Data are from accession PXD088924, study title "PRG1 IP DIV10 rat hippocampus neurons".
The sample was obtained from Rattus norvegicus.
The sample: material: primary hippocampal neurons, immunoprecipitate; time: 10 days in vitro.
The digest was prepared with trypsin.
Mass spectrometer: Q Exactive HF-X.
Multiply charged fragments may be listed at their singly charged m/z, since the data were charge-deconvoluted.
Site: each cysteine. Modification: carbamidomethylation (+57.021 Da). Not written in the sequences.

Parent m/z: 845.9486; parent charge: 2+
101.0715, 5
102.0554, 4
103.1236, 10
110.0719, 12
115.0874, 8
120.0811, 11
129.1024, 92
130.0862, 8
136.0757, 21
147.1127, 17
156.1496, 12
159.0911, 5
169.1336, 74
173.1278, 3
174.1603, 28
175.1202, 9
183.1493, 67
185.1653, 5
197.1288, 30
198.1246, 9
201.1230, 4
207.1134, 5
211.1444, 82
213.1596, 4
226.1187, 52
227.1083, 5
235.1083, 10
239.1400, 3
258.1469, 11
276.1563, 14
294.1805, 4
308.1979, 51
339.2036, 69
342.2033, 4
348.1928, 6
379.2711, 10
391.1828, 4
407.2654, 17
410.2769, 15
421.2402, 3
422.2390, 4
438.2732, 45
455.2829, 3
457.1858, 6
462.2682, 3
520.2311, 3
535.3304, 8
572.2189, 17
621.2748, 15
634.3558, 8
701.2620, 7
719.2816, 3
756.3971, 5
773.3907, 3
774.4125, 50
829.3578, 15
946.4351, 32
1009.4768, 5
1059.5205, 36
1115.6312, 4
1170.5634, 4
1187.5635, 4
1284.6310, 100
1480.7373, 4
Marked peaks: 147.1127 (y1 +K) | 276.1563 (y2 +E) | 391.1828 (y3 +D) | 520.2311 (y4 +E) | 621.2748 (y5 +T) | 946.4351 (y8 +VPE) | 1059.5205 (y9 +L) | 1284.6310 (y11 +PQ) | 211.1444 (b2 +PL) | 308.1979 (b3 +P) | 407.2654 (b4 +V) | 129.1024 (y1-H2O) | 130.0862 (y1-NH3) | 258.1469 (y2-H2O) | 829.3578 (y7-H2O) | 1170.5634 (y10-NH3) | 183.1493 (a2) | 379.2711 (a4) | 169.1336 (int. PV-CO) | 185.1653 (int. LV-CO) | 197.1288 (int. PV) | 198.1246 (int. PQ-CO) | 213.1596 (int. LV) | 226.1187 (int. PQ) | 294.1805 (int. PVP) | 339.2036 (int. PQL) | 422.2390 (int. PVPQ) | 438.2732 (int. VPQL) | 572.2189 (int. PETED) | 701.2620 (int. PETEDE) | 101.0715 (immonium Q) | 102.0554 (immonium E)
Call: PLPVPQLVPETEDEK (confidence 99%)
Modifications: none; Elemental formula: C76H123N17O26; Theoretical neutral mass: 1689.8825 Da; Mass error: +0.1 ppm; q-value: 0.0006; Protein match: Cytosolic acyl coenzyme A thioester hydrolase (Acot7, Q64559); Protein positions: 342-356; Protein's organism: Rattus norvegicus; Order not shown by the fragments: P1-L2, P5-Q6, V8-E10